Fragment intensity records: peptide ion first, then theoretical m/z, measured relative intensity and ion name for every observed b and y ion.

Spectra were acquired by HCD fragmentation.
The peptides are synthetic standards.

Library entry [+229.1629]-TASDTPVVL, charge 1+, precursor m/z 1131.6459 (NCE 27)
331.218:80 "b1+"
402.255:120 "b2+"
427.292:70 "y4+"
489.287:90 "b3+"
528.339:10 "y5+"
604.314:1000 "b4+"
705.362:990 "b5+"
801.435:10 "y8+"
802.414:40 "b6+"
901.483:460 "b7+"
1000.551:780 "b8+"

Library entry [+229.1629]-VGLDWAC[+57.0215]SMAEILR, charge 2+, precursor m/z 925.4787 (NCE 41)
175.119:770 "y1+"
288.203:110 "y2+"
329.239:380 "b1+"
386.260:400 "b2+"
401.287:270 "y3+"
499.344:190 "b3+"
530.330:50 "y4+"
601.367:80 "y5+"
614.371:1000 "b4+"
732.407:70 "y6+"
800.450:270 "b5+"
819.439:110 "y7+"
871.488:290 "b6+"
979.470:110 "y8+"
1031.518:110 "b7+"
1050.507:150 "y9+"
1118.550:160 "b8+"
1236.586:700 "y10+"
1249.591:60 "b9+"
1320.628:90 "b10+"
1351.613:110 "y11+"
1449.670:80 "b11+"
1464.697:30 "y12+"
1521.719:200 "y13+"
1675.839:40 "b13+"

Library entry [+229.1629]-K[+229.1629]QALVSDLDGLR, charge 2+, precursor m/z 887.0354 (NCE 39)
175.119:290 "y1+"
288.203:20 "y2+"
345.224:1000 "y3+"
460.251:30 "y4+"
543.358:30 "b6++"
573.336:370 "y5+"
587.428:170 "b1+"
600.871:240 "b7++"
657.413:30 "b8++"
688.362:30 "y6+"
714.927:110 "b9++"
715.487:90 "b2+"
743.438:100 "b10++"
775.394:40 "y7+"
786.524:100 "b3+"
799.980:30 "b11++"
874.463:30 "y8+"
899.608:100 "b4+"
987.547:20 "y9+"
998.676:60 "b5+"
1058.584:40 "y10+"
1085.708:20 "b6+"
1186.643:30 "y11+"
1200.735:130 "b7+"
1428.846:80 "b9+"
1598.952:20 "b11+"

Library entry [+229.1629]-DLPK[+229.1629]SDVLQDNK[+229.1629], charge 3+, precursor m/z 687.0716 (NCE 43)
345.197:1000 "b1+"
376.276:180 "y1+"
456.800:40 "b4++"
458.281:330 "b2+"
490.319:470 "y2+"
500.316:40 "b5++"
555.334:40 "b3+"
557.829:880 "b6++"
605.346:160 "y3+"
607.363:110 "b7++"
663.905:40 "b8++"
727.935:20 "b9++"
733.404:120 "y4+"
785.448:50 "b10++"
801.467:70 "y10++"
846.488:100 "y5+"
858.009:30 "y11++"
912.592:10 "b4+"
945.557:60 "y6+"
1060.584:20 "y7+"
1114.651:60 "b6+"
1147.616:40 "y8+"

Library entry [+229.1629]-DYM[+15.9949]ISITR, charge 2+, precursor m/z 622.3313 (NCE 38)
175.119:1000 "y1+"
276.167:60 "y2+"
345.197:540 "b1+"
389.251:80 "y3+"
476.283:70 "y4+"
508.260:230 "b2+"
589.367:100 "y5+"
655.296:160 "b3+"
768.380:60 "b4+"
855.412:100 "b5+"
899.466:30 "y7+"

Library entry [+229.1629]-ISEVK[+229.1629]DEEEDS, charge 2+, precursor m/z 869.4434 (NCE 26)
343.254:130 "b1+"
430.286:30 "b2+"
508.331:70 "b5++"
559.329:60 "b3+"
565.845:440 "b6++"
630.366:120 "b7++"
658.397:30 "b4+"
694.887:180 "b8++"
759.409:220 "b9++"
816.922:1000 "b10++"
1080.489:30 "y7+"
1179.558:40 "y8+"
1308.600:10 "y9+"
1395.632:100 "y10+"

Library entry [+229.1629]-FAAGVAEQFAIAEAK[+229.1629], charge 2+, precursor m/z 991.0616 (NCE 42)
376.276:510 "y1+"
377.239:930 "b1+"
447.313:540 "y2+"
448.276:790 "b2+"
519.313:510 "b3+"
576.334:1000 "b4+"
647.393:560 "y4+"
675.403:500 "b5+"
746.440:290 "b6+"
760.477:120 "y5+"
831.514:100 "y6+"
875.482:230 "b7+"
978.582:60 "y7+"
1003.541:190 "b8+"
1106.641:40 "y8+"
1150.609:90 "b9+"
1221.646:70 "b10+"
1235.683:20 "y9+"
1306.720:30 "y10+"
1334.731:20 "b11+"

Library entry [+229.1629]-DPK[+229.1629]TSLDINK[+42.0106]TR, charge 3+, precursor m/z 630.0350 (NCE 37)
175.119:230 "y1+"
276.167:30 "y2+"
345.197:1000 "b1+"
400.258:60 "b3++"
446.272:30 "y3+"
450.781:40 "b4++"
494.297:80 "b5++"
550.839:40 "b6++"
560.315:70 "y4+"
608.353:690 "b7++"
664.895:80 "b8++"
673.399:420 "y5+"
721.916:130 "b9++"
723.927:20 "y10++"
772.454:760 "y11++"
788.426:80 "y6+"
806.969:40 "b10++"
857.493:60 "b11++"
901.510:30 "y7+"
988.542:70 "y8+"
1089.590:50 "y9+"

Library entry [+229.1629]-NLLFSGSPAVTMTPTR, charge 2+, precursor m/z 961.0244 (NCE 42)
175.119:260 "y1+"
276.167:20 "y2+"
344.213:1000 "b1+"
373.219:160 "y3+"
457.297:640 "b2+"
474.267:50 "y4+"
570.381:420 "b3+"
605.308:50 "y5+"
706.355:50 "y6+"
717.450:160 "b4+"
789.421:20 "y15++"
804.482:70 "b5+"
861.503:80 "b6+"
876.461:10 "y8+"
948.535:180 "b7+"
973.514:110 "y9+"
1060.546:40 "y10+"
1116.625:60 "b9+"
1117.567:80 "y11+"
1204.599:90 "y12+"
1215.693:10 "b10+"
1351.667:110 "y13+"
1464.752:50 "y14+"
1577.836:20 "y15+"
1746.930:10 "b15+"

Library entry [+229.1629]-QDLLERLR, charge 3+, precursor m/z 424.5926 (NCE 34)
175.119:230 "y1+"
222.656:130 "y3++"
287.177:30 "y4++"
288.203:90 "y2+"
343.719:40 "y5++"
358.229:160 "b1+"
400.261:680 "y6++"
444.304:20 "y3+"
457.775:60 "y7++"
473.256:1000 "b2+"
492.787:100 "b6++"
573.347:50 "y4+"
586.340:300 "b3+"
686.431:30 "y5+"
699.424:60 "b4+"
799.515:10 "y6+"
828.466:40 "b5+"
914.542:20 "y7+"

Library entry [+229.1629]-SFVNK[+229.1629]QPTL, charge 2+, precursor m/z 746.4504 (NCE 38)
233.150:110 "y2+"
317.202:330 "b1+"
330.202:180 "y3+"
458.261:20 "y4+"
464.271:320 "b2+"
517.824:450 "b5++"
563.339:240 "b3+"
581.853:1000 "b6++"
630.379:40 "b7++"
677.382:160 "b4+"
680.903:170 "b8++"
815.519:70 "y5+"
929.562:100 "y6+"
1028.630:50 "y7+"
1034.640:40 "b5+"
1162.698:60 "b6+"
1175.699:50 "y8+"

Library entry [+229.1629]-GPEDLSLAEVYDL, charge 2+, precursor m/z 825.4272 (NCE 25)
132.102:42 "y1+"
247.129:188 "y2+"
410.192:375 "y3+"
509.261:104 "y4+"
513.287:21 "b3+"
628.314:104 "b4+"
638.303:42 "y5+"
741.398:250 "b5+"
828.430:396 "b6+"
941.514:646 "b7+"
1012.551:417 "b8+"
1141.594:1000 "b9+"
1240.662:688 "b10+"
1403.726:42 "b11+"
1518.753:21 "b12+"

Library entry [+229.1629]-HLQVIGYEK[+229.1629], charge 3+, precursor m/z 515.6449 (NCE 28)
240.660:10 "b2++"
304.690:1000 "b3++"
334.694:90 "y3++"
354.224:920 "b4++"
363.205:10 "y4++"
367.229:50 "b1+"
376.276:230 "y1+"
410.766:70 "b5++"
419.747:70 "y5++"
439.276:180 "b6++"
480.313:120 "b2+"
505.318:350 "y2+"
520.808:10 "b7++"
608.372:320 "b3+"
668.382:220 "y3+"
707.440:370 "b4+"
725.403:990 "y4+"
820.524:80 "b5+"
838.487:200 "y5+"
877.546:80 "b6+"
937.556:40 "y6+"